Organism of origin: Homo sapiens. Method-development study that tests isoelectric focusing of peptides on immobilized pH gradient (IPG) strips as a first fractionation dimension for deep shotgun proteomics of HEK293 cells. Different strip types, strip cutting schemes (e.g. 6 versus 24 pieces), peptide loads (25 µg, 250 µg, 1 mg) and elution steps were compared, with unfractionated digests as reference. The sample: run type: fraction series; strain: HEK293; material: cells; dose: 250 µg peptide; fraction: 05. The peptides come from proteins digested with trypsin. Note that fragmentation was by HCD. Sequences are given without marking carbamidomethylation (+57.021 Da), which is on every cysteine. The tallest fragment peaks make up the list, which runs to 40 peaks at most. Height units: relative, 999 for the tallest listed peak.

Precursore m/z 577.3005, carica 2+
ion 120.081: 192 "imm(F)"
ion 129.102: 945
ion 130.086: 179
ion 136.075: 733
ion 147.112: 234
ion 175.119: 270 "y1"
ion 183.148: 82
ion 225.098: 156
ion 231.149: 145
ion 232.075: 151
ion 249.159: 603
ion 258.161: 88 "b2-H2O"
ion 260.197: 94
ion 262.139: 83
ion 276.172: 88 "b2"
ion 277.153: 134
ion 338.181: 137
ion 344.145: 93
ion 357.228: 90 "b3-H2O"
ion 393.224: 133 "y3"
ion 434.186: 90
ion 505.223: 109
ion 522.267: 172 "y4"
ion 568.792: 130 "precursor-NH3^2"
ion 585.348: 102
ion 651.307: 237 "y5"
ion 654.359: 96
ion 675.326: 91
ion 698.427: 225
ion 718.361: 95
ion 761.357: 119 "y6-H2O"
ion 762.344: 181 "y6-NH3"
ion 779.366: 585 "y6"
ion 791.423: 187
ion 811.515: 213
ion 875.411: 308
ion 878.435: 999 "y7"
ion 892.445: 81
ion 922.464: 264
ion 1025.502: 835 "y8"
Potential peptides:
* KFVQEEAFR - 0.99
PTMs: none | Chemical formula: C53H80N14O15 | Monoisotopic mass: 1152.5928 Da | Mass error: -5.5 ppm | Source protein: Centrosomal protein of 97 kDa (CEP97, Q8IW35) | Position in protein: 618-626 | Protein's organism: Homo sapiens | Observed mass: 1152.586 Da | Order not shown by the fragments: A7-F8